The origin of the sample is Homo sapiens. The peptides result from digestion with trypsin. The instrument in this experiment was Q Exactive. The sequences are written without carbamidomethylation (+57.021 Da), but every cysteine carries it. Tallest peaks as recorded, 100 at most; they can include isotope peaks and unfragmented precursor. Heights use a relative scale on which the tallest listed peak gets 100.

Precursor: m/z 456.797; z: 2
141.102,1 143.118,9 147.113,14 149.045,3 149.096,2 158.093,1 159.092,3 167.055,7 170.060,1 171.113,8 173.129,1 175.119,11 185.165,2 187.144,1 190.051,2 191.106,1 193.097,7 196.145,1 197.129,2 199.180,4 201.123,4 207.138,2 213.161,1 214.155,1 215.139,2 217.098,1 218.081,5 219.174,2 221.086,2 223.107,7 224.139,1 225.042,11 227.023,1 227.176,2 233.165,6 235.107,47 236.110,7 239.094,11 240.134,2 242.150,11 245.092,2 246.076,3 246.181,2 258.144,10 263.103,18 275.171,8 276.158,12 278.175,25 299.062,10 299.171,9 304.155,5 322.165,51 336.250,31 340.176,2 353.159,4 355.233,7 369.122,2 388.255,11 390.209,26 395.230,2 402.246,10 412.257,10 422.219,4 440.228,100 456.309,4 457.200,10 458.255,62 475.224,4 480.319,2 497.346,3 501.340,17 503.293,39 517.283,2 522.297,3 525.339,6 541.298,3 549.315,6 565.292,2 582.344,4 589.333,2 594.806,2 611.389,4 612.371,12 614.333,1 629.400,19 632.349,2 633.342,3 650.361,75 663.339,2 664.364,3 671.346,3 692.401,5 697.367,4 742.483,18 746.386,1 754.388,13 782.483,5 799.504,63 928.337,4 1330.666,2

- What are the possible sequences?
  - LGLQLLQK (99%)

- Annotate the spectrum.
  143.118	a2
147.113	y1
171.113	b2
258.144	y2-NH3
275.171	y2
299.171	internal GLQ
355.233	internal LQL
388.255	y3
395.230	b4-NH3
412.257	b4
497.346	a5
501.340	y4
525.339	b5
612.371	y5-NH3
629.400	y5
742.483	y6
782.483	y7-NH3
799.504	y7

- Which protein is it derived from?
  Olfactomedin-like protein 2A (OLFML2A, Q68BL7), residues 198 to 205.

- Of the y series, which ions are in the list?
  y1, y2, y3, y4, y5, y6 and y7.

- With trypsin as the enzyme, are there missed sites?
  Missed cleavages: none.

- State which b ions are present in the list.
  b2, b4 and b5.